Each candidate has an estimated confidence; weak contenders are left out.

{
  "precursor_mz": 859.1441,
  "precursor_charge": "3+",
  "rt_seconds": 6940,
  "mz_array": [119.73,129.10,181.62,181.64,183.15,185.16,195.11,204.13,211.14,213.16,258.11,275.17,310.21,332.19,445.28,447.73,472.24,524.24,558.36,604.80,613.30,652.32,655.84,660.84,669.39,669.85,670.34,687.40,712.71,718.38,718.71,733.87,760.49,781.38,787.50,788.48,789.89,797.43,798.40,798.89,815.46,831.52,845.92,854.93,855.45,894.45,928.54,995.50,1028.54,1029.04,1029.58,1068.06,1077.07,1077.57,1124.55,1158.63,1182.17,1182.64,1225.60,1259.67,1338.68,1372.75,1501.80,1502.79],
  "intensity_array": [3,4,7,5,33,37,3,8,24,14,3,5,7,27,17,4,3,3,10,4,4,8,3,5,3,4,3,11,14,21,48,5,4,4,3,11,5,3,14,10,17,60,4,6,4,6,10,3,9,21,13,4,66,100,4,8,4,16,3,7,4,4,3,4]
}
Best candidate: VIPLPPAEEKELTETLQEIIGAGK
How sure: 0.99
Elemental formula: C116H195N27O38; Calculated monoisotopic mass: 2574.4156 Da; Precursor mass error: -2.0 ppm; Matched intensity: 51%; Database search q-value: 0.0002; Measured neutral mass: 2574.410 Da; Cleavage: one end was not made by the enzyme
Annotation: 1077.57 y20 2+ isotope, 1077.07 y20 2+, 185.16 a2, 332.19 y4, 445.28 y5, 815.46 y8, 213.16 b2, 1029.58 y10, 687.40 y7, 928.54 y9, 558.36 y6, 1028.54 y19 2+, 652.32 internal PPAEEK, 204.13 y2, 1158.63 y11, 310.21 b3, 1259.67 y12, 275.17 y3, 1372.75 y13, 129.10 y1-H2O, 1068.06 y20-H2O 2+, 1502.79 y14 isotope, 472.24 internal ETLQ, 1501.80 y14, 669.39 y7-H2O

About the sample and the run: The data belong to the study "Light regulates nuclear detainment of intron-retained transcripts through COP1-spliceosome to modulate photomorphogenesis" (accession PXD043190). Species of origin: Arabidopsis thaliana. Conditions of this sample: genotype: DCS2 overexpression (YFP tag); treatment: immunoprecipitation bait DCS2 (YFP tag). Protease: trypsin. Setup: Orbitrap Fusion, HCD.